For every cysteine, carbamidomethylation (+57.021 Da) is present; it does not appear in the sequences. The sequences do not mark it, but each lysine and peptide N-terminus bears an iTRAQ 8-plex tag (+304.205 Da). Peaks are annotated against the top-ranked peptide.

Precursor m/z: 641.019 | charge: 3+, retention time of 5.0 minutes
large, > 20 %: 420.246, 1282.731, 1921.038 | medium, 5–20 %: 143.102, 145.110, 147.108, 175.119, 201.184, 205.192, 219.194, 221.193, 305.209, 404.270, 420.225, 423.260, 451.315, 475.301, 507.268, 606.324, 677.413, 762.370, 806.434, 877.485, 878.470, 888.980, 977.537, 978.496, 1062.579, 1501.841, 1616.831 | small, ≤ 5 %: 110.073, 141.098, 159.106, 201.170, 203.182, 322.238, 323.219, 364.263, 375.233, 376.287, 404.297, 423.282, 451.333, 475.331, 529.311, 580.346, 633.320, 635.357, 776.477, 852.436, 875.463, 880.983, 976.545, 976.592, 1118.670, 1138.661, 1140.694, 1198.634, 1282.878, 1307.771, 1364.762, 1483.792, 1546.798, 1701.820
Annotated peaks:
  175.119 y1 +R
  375.233 y3 +TV
  633.320 y5 +EE
  762.370 y6 +E
  875.463 y7 +L
  1307.771 y8 +K
  1364.762 y9 +G
  1501.841 y10 +H
  420.246 b1 +D
  580.346 b5^2
  1483.792 y10-H2O
  529.311 a2
  635.357 parent-NH3^3
  110.073 immonium H
Match: DHGKLEEETVR
Estimated probability: 0.99
Chemical formula: C68[13C]14H137N23[15N]2O27 | Calculated monoisotopic mass: 1920.0526 Da | Share of listed intensity explained: 17% | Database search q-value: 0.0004 | Observed mass: 1920.035 Da

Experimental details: In terms of species, the sample is from Arachis hypogaea. Experimental condition: run type: fraction series; material: shell; extract: high-pH reversed-phase peptide fraction; itraq channels: mixed treatment conditions. Protein cleavage by trypsin. Note that the instrument was TripleTOF 5600.